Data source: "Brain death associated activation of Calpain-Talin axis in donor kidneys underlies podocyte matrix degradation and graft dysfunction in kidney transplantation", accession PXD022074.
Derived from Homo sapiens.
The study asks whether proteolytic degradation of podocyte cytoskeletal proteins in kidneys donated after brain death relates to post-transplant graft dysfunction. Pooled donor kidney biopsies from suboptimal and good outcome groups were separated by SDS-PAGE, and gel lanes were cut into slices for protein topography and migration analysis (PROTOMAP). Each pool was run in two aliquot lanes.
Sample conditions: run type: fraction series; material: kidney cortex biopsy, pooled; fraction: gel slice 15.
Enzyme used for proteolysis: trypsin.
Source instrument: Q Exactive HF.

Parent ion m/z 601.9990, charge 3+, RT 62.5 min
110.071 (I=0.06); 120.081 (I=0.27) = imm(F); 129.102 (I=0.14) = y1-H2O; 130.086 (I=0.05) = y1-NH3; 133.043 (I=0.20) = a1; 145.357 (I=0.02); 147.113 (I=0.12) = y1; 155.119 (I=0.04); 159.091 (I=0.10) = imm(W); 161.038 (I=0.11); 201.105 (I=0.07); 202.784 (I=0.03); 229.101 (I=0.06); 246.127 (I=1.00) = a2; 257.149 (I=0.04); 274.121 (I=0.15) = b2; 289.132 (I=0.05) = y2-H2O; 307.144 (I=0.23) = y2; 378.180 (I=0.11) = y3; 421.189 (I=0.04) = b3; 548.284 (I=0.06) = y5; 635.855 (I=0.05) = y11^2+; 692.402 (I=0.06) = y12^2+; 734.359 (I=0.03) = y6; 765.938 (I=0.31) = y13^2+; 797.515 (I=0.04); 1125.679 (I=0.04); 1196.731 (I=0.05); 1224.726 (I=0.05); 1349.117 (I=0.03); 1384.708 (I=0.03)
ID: C[+57.0215]IFLGRPILWGLAC[+57.0215]K - 0.99
Modified residues: carbamidomethylation on C1 and carbamidomethylation on C14
Intensity explained: 81%
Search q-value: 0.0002
Protein match: 2-Hydroxyacid oxidase 2 (HAO2, Q9NYQ3)
Position in protein: 296-310
Taxon: Homo sapiens
Measured neutral mass: 1802.975 Da